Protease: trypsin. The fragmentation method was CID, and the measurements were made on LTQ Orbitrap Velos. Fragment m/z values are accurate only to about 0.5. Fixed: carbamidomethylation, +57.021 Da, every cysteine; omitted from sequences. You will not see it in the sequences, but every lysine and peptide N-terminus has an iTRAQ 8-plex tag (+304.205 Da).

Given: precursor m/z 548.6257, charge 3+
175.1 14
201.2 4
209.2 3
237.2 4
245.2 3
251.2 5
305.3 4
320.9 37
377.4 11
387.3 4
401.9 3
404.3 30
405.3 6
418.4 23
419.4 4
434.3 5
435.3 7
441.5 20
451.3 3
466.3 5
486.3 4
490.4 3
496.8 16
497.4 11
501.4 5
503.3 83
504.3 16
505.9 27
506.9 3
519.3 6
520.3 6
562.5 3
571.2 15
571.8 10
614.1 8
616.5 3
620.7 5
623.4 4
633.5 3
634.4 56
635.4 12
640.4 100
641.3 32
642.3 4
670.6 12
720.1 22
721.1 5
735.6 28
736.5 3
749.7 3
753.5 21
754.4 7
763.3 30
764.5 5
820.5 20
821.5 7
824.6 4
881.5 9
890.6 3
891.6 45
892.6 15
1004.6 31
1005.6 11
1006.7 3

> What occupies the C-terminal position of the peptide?
R, that is, arginine.

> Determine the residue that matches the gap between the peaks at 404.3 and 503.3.
Spacing 99.0 -> valine (V), residue mass 99.1.

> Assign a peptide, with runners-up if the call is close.
LTDEGAIHVNDR
Estimated confidence: high

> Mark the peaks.
175.1 [y1] | 320.9 [y5^2] | 377.4 [y6^2] | 387.3 [y3-NH3] | 404.3 [y3] | 405.3 [y3 M+1] | 418.4 [b1] | 419.4 [b1 M+1] | 441.5 [y8^2] | 486.3 [y4-NH3] | 496.8 [y9-H2O^2] | 501.4 [b2-H2O] | 503.3 [y4] | 504.3 [y4 M+1] | 505.9 [y9^2] | 519.3 [b2] | 571.2 [b8^2] | 614.1 [y11^2] | 616.5 [b3-H2O] | 623.4 [y5-NH3] | 634.4 [b3] | 635.4 [b3 M+1] | 640.4 [y5] | 641.3 [y5 M+1] | 735.6 [b11^2] | 753.5 [y6] | 754.4 [y6 M+1] | 763.3 [b4] | 764.5 [b4 M+1] | 820.5 [b5] | 821.5 [b5 M+1] | 824.6 [y7] | 881.5 [y8] | 891.6 [b6] | 892.6 [b6 M+1] | 1004.6 [b7] | 1005.6 [b7 M+1]

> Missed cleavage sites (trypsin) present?
No missed sites.

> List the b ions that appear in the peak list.
b1, b2, b3, b4, b5, b6, b7, b8 and b11.

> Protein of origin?
SEC24 homolog B, COPII coat complex component (Sec24b, A0ABK0LR69, Rattus norvegicus), residues 1143 to 1154.